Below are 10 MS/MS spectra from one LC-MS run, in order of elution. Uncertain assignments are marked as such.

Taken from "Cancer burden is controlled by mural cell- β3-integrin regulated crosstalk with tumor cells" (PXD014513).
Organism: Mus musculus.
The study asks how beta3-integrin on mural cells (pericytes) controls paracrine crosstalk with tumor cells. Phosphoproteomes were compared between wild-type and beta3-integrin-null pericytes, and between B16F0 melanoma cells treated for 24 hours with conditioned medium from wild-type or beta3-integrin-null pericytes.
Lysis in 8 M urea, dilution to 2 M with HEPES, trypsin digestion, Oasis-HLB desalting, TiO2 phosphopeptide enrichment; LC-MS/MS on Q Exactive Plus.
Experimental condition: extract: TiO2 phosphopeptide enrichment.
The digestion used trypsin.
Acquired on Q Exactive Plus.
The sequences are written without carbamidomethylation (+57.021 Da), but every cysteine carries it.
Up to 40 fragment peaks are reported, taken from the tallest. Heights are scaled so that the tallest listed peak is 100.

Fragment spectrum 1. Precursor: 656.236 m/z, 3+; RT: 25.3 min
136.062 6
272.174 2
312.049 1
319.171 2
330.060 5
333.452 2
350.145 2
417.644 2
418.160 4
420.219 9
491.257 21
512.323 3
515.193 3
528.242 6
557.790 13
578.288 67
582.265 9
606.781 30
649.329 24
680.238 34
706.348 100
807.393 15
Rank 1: S[Phospho]RTGS[Phospho]ES[Phospho]SQTGASATSGR, 25%; alternatively S[Phospho]RTGS[Phospho]ESS[Phospho]QTGASATSGR, 20%; alternatively S[Phospho]RT[Phospho]GSES[Phospho]SQTGASATSGR, 10%; alternatively S[Phospho]RT[Phospho]GSESS[Phospho]QTGASATSGR, 10%; alternatively other, 35%
Same sequence; the site is what is uncertain.
Peak labels, taking the likeliest candidate:
* 706.348 = y_8
* 578.288 = y_6
* 680.238 = b_6-H3PO4
* 649.329 = y_7
* 491.257 = y_5
* 807.393 = y_9
* 420.219 = y_4
* 319.171 = y_3

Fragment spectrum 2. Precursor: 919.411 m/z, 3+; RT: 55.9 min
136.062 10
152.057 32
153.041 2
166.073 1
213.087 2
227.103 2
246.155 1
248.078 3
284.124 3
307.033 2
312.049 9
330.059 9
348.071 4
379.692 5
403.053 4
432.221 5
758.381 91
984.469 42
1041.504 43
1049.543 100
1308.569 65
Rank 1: IVERPYSGFPDAS[Phospho]SEGPEPTQGEAR, 60%; alternatively IVERPYSGFPDASS[Phospho]EGPEPTQGEAR, 25%
Same sequence; the site is what is uncertain.
Protein: Caveolae-associated protein 1 (Cavin1, O54724)
Peak labels, taking the likeliest candidate:
* 1049.543 = b_9
* 758.381 = y_7
* 1041.504 = y_10
* 984.469 = y_9
* 379.692 = y_7++
* 432.221 = y_4
* 284.124 = int PDA
* 227.103 = int PE
* 213.087 = int PD
* 246.155 = y_2

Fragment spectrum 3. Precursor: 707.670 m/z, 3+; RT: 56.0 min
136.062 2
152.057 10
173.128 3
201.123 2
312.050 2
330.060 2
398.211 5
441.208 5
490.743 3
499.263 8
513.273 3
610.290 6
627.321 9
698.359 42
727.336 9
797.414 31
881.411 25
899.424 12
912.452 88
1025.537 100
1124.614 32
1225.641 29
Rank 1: SLS[Phospho]QGSANATVLDVAQTGGHK, 60%; alternatively SLSQGS[Phospho]ANATVLDVAQTGGHK, 40%
Same sequence; the site is what is uncertain.
Protein: Rap guanine nucleotide exchange factor 2 (Rapgef2, Q8CHG7)
Peak labels, taking the likeliest candidate:
* 1025.537 = y_10
* 912.452 = y_9
* 698.359 = y_7
* 1124.614 = y_11
* 1225.641 = y_12
* 899.424 = b_10-H3PO4
* 627.321 = y_6
* 727.336 = b_8-H3PO4
* 499.263 = y_5
* 610.290 = y_6-NH3
* 398.211 = y_4
* 513.273 = y_10++
* 173.128 = a_2
* 201.123 = b_2

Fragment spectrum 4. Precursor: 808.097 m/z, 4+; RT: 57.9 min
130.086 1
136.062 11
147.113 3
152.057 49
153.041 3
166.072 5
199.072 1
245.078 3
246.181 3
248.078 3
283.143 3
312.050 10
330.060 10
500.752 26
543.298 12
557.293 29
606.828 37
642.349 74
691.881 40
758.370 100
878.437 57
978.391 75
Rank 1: SGPVHISGQHLVAVEEDAES[Phospho]EDEDEEDVK, 90%
Theoretical neutral mass: 3228.3620 Da | Backbone bonds with an ion: 9 of 28 | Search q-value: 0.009 | Protein: Nucleophosmin (Npm1, Q61937) | Order taken from the database: S1-H10, E15-D17, A18-E21, D22-D27
Peak labels:
* 978.391 = y_8
* 642.349 = b_13++
* 878.437 = b_17++
* 691.881 = b_14++
* 606.828 = b_12++
* 557.293 = b_11++
* 500.752 = b_10++
* 245.078 = int ED
* 147.113 = y_1
* 246.181 = y_2
* 130.086 = y_1-NH3

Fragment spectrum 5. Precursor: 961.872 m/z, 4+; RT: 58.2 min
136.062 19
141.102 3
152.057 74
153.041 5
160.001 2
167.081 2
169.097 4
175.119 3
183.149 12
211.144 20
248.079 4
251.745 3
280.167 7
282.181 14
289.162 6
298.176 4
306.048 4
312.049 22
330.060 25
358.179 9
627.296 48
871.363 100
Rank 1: LPAPS[Phospho]LPLM[Oxidation]MEGNGN[Deamidated]GHEHCSDCENEEDNSHNR, 25%; alternatively LPAPS[Phospho]LPLM[Oxidation]MEGN[Deamidated]GNGHEHCSDCENEEDNSHNR, 25%; alternatively other, 50%
Peak labels, taking the likeliest candidate:
* 871.363 = y_7
* 627.296 = y_5
* 211.144 = b_2
* 282.181 = b_3
* 183.149 = a_2
* 358.179 = int PLM[Oxidation]
* 289.162 = y_2
* 169.097 = int PA
* 175.119 = y_1
* 141.102 = int PA-CO

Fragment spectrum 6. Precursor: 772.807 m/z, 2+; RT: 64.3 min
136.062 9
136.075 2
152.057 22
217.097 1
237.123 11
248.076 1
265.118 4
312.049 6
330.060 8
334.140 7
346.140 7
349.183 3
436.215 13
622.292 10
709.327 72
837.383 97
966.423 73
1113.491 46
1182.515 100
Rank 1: TYS[Phospho]FEQSWSSSR, 99%
Theoretical neutral mass: 1543.5981 Da | Backbone bonds with an ion: 8 of 11 | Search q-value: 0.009 | Protein: Partitioning defective 3 homolog (Pard3, Q99NH2) | Order taken from the database: T1-Y2, S10-R12
Peak labels:
* 1182.515 = y_10-H3PO4
* 837.383 = y_7
* 966.423 = y_8
* 709.327 = y_6
* 1113.491 = y_9
* 436.215 = y_4
* 237.123 = a_2
* 622.292 = y_5
* 334.140 = b_3-H3PO4
* 265.118 = b_2
* 349.183 = y_3
* 136.075 = imm Y

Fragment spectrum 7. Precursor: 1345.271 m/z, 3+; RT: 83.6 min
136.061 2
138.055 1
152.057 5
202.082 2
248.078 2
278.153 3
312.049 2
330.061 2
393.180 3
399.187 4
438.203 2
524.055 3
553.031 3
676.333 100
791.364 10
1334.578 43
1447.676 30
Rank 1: NSGPVSEVNTGFS[Phospho]PEVKEELNGSFLNQTEADPSVDMK isolated at M+1, 35%; alternatively NSGPVS[Phospho]EVNTGFSPEVKEELN[Deamidated]GSFLNQTEADPSVDMK, 5%; alternatively NSGPVS[Phospho]EVNTGFSPEVKEELNGSFLNQTEADPSVDMK isolated at M+1, 5%; alternatively NSGPVSEVNTGFSPEVKEELNGS[Phospho]FLNQTEADPSVDMK isolated at M+1, 5%; alternatively other, 50%
Peak labels, taking the likeliest candidate:
* 676.333 = y_6
* 1334.578 = y_12
* 1447.676 = y_13
* 791.364 = y_7
* 399.187 = int DPSV
* 393.180 = y_3
* 278.153 = y_2
* 438.203 = b_5-NH3
* 202.082 = b_2

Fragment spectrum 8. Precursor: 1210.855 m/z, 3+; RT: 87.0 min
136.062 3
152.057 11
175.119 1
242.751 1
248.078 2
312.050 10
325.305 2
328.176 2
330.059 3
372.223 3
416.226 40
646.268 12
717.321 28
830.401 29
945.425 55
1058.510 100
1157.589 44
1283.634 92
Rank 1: GKDETDS[Phospho]PTVHLGLDSDSES[Phospho]ELVIDLGEDPSGR isolated at M+1, 25%; alternatively GKDETDS[Phospho]PTVHLGLDSDS[Phospho]ESELVIDLGEDPSGR isolated at M+1, 20%; alternatively GKDETDS[Phospho]PTVHLGLDS[Phospho]DSESELVIDLGEDPSGR isolated at M+1, 20%; alternatively GKDETDS[Phospho]PT[Phospho]VHLGLDSDSESELVIDLGEDPSGR isolated at M+1, 5%; alternatively other, 30%
Same sequence; the site is what is uncertain.
Peak labels, taking the likeliest candidate:
* 1058.510 = y_10
* 945.425 = y_9
* 1157.589 = y_11
* 416.226 = y_4
* 830.401 = y_8
* 717.321 = y_7
* 646.268 = b_6
* 175.119 = y_1

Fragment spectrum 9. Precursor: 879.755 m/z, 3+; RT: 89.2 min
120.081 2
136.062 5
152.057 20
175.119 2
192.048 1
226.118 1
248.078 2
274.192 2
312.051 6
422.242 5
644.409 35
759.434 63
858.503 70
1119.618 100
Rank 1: AGAPGPGLGICSNS[Phospho]PTGGFVDASVLVR isolated at M+1, 50%; alternatively AGAPGPGLGICS[Phospho]NSPTGGFVDASVLVR isolated at M+1, 10%; alternatively other, 40%
Same sequence; the site is what is uncertain.
Peak labels, taking the likeliest candidate:
* 1119.618 = y_11
* 858.503 = y_8
* 759.434 = y_7
* 644.409 = y_6
* 422.242 = int PGPGL
* 175.119 = y_1
* 120.081 = imm F
* 274.192 = y_2
* 226.118 = int GAP

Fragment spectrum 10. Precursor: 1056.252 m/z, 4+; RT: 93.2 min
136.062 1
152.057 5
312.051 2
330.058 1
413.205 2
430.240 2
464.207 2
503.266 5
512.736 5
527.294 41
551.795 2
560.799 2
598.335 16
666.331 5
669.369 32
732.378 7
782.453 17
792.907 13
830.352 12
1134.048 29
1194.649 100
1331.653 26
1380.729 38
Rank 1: S[Phospho]SPPRPQPPPPLLGTVSS[Phospho]PS[Phospho]SSPTHLWPSEVIAAPPSAR, 20%; alternatively S[Phospho]SPPRPQPPPPLLGT[Phospho]VSSPSSS[Phospho]PTHLWPSEVIAAPPSAR, 20%; alternatively SS[Phospho]PPRPQPPPPLLGT[Phospho]VSSPS[Phospho]SSPTHLWPSEVIAAPPSAR, 15%; alternatively S[Phospho]SPPRPQPPPPLLGTVSSPS[Phospho]SS[Phospho]PTHLWPSEVIAAPPSAR, 10%; alternatively other, 35%
Same sequence; the site is what is uncertain.
Peak labels, taking the likeliest candidate:
* 1194.649 = y_12
* 527.294 = y_5
* 1380.729 = y_13
* 669.369 = y_7
* 1134.048 = y_21++
* 1331.653 = b_12
* 782.453 = y_8
* 598.335 = y_6
* 792.907 = b_15-H2O++
* 830.352 = b_7
* 732.378 = b_7-H3PO4
* 512.736 = b_9++
* 666.331 = b_12++
* 560.799 = b_11-H3PO4++
* 413.205 = int PSEV
* 464.207 = b_8++
* 430.240 = y_4